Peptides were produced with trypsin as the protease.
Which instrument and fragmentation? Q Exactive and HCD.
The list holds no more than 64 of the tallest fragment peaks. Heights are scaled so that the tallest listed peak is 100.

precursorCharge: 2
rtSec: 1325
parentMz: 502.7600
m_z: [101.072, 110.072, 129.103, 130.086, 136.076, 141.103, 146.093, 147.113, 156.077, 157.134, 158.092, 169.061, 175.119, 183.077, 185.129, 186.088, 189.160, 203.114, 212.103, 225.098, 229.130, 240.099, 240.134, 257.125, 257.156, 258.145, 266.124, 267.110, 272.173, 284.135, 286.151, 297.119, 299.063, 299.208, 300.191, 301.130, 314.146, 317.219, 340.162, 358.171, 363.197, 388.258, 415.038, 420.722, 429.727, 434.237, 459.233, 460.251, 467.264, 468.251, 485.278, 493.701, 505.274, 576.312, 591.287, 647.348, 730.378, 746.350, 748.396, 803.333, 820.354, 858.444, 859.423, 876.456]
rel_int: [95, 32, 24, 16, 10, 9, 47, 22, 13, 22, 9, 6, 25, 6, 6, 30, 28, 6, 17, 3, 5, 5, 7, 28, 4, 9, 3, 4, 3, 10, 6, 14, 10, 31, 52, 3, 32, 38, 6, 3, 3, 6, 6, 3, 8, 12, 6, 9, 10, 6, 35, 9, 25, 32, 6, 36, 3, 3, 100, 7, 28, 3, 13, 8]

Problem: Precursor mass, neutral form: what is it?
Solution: In daltons, 1003.505, from (m/z − 1.00728) × 2.

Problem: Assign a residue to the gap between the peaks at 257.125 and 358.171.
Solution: That is a gap of 101.046, so it matches threonine (T) (residue mass 101.048).

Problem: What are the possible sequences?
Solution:
- GAQTAAAATSR, very high, 99%

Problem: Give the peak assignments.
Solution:
175.12	y1
363.20	y3
434.24	y4
505.27	y5
576.31	y6
647.35	y7
748.40	y8
876.46	y9
257.13	b3
358.17	b4
158.09	y1-NH3
858.44	y9-H2O
859.42	y9-NH3
429.73	y9-H2O 2+
240.10	b3-NH3
340.16	b4-H2O
101.07	a2
229.13	a3

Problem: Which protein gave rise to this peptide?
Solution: Succinate dehydrogenase [ubiquinone] iron-sulfur subunit, mitochondrial (SDHB, Q9YHT2, Gallus gallus), residues 38 to 48.